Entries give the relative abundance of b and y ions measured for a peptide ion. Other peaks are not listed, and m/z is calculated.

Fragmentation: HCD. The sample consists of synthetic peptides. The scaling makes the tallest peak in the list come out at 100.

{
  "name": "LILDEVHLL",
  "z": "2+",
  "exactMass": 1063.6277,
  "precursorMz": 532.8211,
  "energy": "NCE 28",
  "data": [[227.175,44,"b2"],[245.186,1,"y2"],[340.259,2,"b3"],[382.245,17,"y3"],[410.732,1,"b7++"],[419.737,4,"y7++"],[476.279,2,"y8++"],[481.313,5,"y4"],[610.356,7,"y5"],[725.383,27,"y6"],[820.456,6,"b7"],[838.467,100,"y7"],[951.551,8,"y8"]]
}

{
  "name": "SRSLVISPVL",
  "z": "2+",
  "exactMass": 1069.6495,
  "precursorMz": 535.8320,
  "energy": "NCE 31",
  "data": [[132.102,19,"y1"],[231.170,6,"y2"],[272.166,2,"b5++"],[328.223,47,"y3"],[328.708,2,"b6++"],[372.224,16,"b7++"],[415.255,18,"y4"],[420.751,36,"b8++"],[444.257,3,"b4"],[470.285,4,"b9++"],[543.325,19,"b5"],[656.409,42,"b6"],[743.441,100,"b7"],[939.562,30,"b9"]]
}

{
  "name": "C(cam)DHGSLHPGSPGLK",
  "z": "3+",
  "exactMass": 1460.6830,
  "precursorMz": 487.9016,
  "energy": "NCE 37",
  "data": [[147.113,51,"y1"],[260.197,11,"y2"],[276.065,5,"b2"],[317.218,12,"y3"],[328.192,53,"y7++"],[396.722,4,"y8++"],[404.164,13,"b7++"],[413.124,19,"b3"],[414.271,89,"y4"],[470.145,14,"b4"],[481.201,8,"b9++"],[501.303,18,"y5"],[524.717,16,"b10++"],[525.291,1,"y11++"],[557.177,47,"b5"],[558.325,49,"y6"],[593.820,5,"y12++"],[601.754,9,"b12++"],[655.377,100,"y7"],[670.261,52,"b6"],[807.320,32,"b7"]]
}

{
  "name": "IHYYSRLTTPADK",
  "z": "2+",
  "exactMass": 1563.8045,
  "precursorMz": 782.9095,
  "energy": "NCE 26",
  "data": [[147.113,15,"y1"],[251.150,100,"b2"],[262.140,24,"y2"],[414.214,40,"b3"],[430.230,83,"y4"],[531.277,16,"y5"],[657.838,28,"y11++"],[709.857,56,"b12++"],[726.367,85,"y12++"],[988.542,13,"y9"],[1034.542,15,"b8"],[1135.589,41,"b9"],[1151.605,32,"y10"],[1303.679,10,"b11"],[1314.669,80,"y11"],[1418.706,10,"b12"]]
}

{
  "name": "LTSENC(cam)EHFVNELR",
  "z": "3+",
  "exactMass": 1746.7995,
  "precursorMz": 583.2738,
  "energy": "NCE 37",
  "data": [[175.119,40,"y1"],[215.139,28,"b2"],[266.148,2,"y4++"],[288.203,75,"y2"],[417.246,10,"y3"],[457.746,24,"y7++"],[522.267,3,"y8++"],[531.289,48,"y4"],[602.282,18,"y9++"],[630.357,63,"y5"],[659.304,27,"y10++"],[723.825,10,"y11++"],[767.341,29,"y12++"],[777.425,100,"y6"],[817.865,11,"y13++"],[914.484,71,"y7"],[1043.527,26,"y8"],[1203.557,13,"y9"],[1317.600,10,"y10"],[1446.643,2,"y11"]]
}

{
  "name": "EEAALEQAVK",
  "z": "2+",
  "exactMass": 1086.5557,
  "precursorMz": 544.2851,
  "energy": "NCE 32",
  "data": [[147.113,25,"y1"],[246.181,10,"y2"],[259.092,28,"b2"],[317.218,17,"y3"],[330.130,9,"b3"],[344.205,8,"y6++"],[379.724,4,"y7++"],[401.167,4,"b4"],[445.277,23,"y4"],[574.320,85,"y5"],[687.404,100,"y6"],[758.441,65,"y7"],[829.478,77,"y8"]]
}

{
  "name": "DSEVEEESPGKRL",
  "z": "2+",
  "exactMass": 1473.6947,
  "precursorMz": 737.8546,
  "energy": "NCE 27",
  "data": [[203.066,15,"b2"],[288.203,15,"y2"],[332.109,100,"b3"],[393.727,1,"y7++"],[416.298,2,"y3"],[431.177,45,"b4"],[458.248,7,"y8++"],[473.319,7,"y4"],[522.770,28,"y9++"],[560.220,23,"b5"],[570.372,76,"y5"],[572.304,63,"y10++"],[636.825,30,"y11++"],[657.404,69,"y6"],[672.307,19,"b12++"],[680.341,59,"y12++"],[689.262,15,"b6"],[786.447,53,"y7"],[818.305,11,"b7"],[905.337,8,"b8"],[915.489,62,"y8"],[1044.532,88,"y9"],[1143.600,20,"y10"],[1272.643,3,"y11"]]
}

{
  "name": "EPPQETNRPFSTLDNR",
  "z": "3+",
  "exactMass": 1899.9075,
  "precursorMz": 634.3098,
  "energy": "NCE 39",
  "data": [[175.119,19,"y1"],[227.103,4,"b2"],[289.162,100,"y2"],[404.189,4,"y3"],[475.241,1,"y8++"],[517.273,3,"y4"],[610.313,4,"y10++"],[618.321,4,"y5"],[660.836,17,"y11++"],[705.353,8,"y6"],[725.358,19,"y12++"],[789.387,16,"y13++"],[837.913,38,"y14++"],[852.421,5,"y7"],[949.474,26,"y8"]]
}

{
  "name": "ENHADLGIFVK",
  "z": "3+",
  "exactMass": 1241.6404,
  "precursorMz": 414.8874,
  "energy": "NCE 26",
  "data": [[147.113,37,"y1"],[197.128,10,"y3++"],[246.181,33,"y2"],[253.670,8,"y4++"],[282.181,1,"y5++"],[284.112,2,"b5++"],[338.723,2,"y6++"],[381.152,6,"b3"],[393.250,100,"y3"],[452.189,3,"b4"],[500.285,3,"y9++"],[506.334,31,"y4"],[557.306,5,"y10++"],[563.355,88,"y5"],[567.216,40,"b5"],[676.439,6,"y6"],[680.300,5,"b6"],[737.321,28,"b7"],[791.466,1,"y7"],[850.405,5,"b8"]]
}

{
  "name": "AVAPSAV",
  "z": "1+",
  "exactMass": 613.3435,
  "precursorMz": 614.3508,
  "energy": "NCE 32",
  "data": [[118.086,2,"y1"],[171.113,12,"b2"],[189.123,6,"y2"],[242.150,6,"b3"],[276.155,11,"y3"],[339.203,1,"b4"],[373.208,100,"y4"],[426.235,6,"b5"],[444.245,24,"y5"],[497.272,4,"b6"]]
}

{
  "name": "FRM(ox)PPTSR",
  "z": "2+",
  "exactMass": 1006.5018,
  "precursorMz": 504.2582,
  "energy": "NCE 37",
  "data": [[175.119,56,"y1"],[230.629,1,"y4++"],[262.151,11,"y2"],[274.636,2,"b4++"],[279.156,12,"y5++"],[304.177,39,"b2"],[352.673,3,"y6++"],[363.199,2,"y3"],[417.202,11,"b7++"],[451.212,9,"b3"],[460.251,21,"y4"],[557.304,100,"y5"],[704.340,12,"y6"],[833.397,2,"b7"]]
}

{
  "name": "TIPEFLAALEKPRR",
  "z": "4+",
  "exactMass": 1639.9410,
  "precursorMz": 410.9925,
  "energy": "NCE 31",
  "data": [[175.119,14,"y1"],[215.139,16,"b2"],[278.688,12,"y4++"],[290.515,3,"y7+++"],[314.194,2,"y8+++"],[343.209,7,"y5++"],[399.751,19,"y6++"],[428.273,7,"y3"],[435.269,41,"y7++"],[470.788,64,"y8++"],[476.277,38,"y12+++"],[527.330,34,"y9++"],[556.368,6,"y4"],[588.303,2,"b5"],[600.864,100,"y10++"],[665.385,69,"y11++"],[685.410,4,"y5"],[798.494,2,"y6"],[869.532,2,"y7"],[940.569,2,"y8"]]
}